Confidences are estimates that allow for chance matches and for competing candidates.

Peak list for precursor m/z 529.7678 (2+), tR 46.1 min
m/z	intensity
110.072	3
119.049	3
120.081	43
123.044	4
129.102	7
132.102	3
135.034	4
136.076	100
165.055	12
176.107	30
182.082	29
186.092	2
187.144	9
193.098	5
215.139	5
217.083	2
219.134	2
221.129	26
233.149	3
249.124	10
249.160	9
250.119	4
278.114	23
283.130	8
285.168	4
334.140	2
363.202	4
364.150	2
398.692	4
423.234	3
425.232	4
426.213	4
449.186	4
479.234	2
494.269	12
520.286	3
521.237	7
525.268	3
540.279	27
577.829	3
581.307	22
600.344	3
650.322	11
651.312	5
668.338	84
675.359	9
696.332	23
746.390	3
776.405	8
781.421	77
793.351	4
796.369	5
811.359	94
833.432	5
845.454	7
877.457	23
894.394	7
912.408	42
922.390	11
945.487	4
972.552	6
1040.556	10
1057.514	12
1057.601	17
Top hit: GGYLQRTTY
Conf.: almost certain, 99%
Chemical formula: C47H71N13O15
Calculated mass: 1057.5193 Da
Mass error: +1.7 ppm
Backbone bonds with an ion: 6 of 8
Protein: Radial spoke head protein 3 homolog (RSPH3, Q86UC2)
Position in protein: 517-525
Ions assigned: 136.08 immonium Y, 668.34 y5, 781.42 y6, 182.08 y1, 540.28 y4, 278.11 b3, 877.46 b8, 650.32 y5-18, 675.36 b6, 776.41 b7, 283.13 y2, 651.31 y5-17, 285.17 internal QR, 250.12 a3

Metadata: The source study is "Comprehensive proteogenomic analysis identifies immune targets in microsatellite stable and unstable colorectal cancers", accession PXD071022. The sample is from Homo sapiens. Experimental condition: material: primary tumor tissue (colon); clinical group: colorectal adenocarcinoma; extract: HLA class I peptides (W6/32 immunoprecipitation). Was there a digestion step? No, the peptides were measured without protease treatment. Mass spectrometer: Orbitrap Ascend.